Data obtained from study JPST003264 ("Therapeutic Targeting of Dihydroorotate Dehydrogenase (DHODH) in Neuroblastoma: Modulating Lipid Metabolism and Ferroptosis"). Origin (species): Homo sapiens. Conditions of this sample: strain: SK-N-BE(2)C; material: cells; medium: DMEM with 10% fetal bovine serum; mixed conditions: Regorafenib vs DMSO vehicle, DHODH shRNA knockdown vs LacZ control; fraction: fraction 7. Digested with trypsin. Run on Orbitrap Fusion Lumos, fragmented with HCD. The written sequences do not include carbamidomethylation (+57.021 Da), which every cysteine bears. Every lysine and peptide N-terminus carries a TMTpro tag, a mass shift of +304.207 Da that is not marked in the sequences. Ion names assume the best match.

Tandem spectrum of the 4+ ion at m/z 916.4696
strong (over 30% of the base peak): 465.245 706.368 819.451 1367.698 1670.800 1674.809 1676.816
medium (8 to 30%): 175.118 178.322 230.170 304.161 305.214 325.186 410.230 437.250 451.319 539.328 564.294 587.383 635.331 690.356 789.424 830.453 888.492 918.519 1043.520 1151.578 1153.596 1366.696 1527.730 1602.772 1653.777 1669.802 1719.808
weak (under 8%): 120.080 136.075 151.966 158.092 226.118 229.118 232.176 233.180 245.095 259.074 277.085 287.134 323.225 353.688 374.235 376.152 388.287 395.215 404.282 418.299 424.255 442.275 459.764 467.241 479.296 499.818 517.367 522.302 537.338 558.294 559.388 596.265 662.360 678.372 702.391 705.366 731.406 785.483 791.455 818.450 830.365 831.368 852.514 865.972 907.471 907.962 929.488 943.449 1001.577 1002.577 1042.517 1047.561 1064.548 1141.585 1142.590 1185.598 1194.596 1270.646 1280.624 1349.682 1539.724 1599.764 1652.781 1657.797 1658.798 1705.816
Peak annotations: b5 706.368 | b6 819.451 | y5 539.328 | y1 175.118 | intact tag 305.214 | b4 635.331 | PGK internal 587.383 | y15-CH4SO 1719.808 | y7 830.453 | y18-CH4SO++ 1153.596 | b7 918.519 | b3 564.294 | y12++ 690.356 | b24-NH3++ 1602.772 | y10 1151.578 | b16++ 1142.590 | y6 702.391 | y11 1280.624 | y18++ 1185.598 | b8 1047.561 | VEM(+15.99) internal 376.152 | a6 791.455 | immonium Y 136.075 | y13 1539.724 | y9 1064.548 | immonium F 120.080 | y4 442.275 | a5 678.372 | y5-NH3 522.302 | y1-NH3 158.092 | b9 1194.596
Candidate: SGDAAIVEM(+15.99)VPGKPM(+15.99)CVESFSQYPPLGR (secure, 98%)
Modified residues: oxidation on M9 and oxidation on M15
Bonds covered: 18 of 27
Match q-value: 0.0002
Protein match: Elongation factor 1-alpha 2 (EEF1A2, Q05639)
Species: Homo sapiens
Observed mass: 3661.849 Da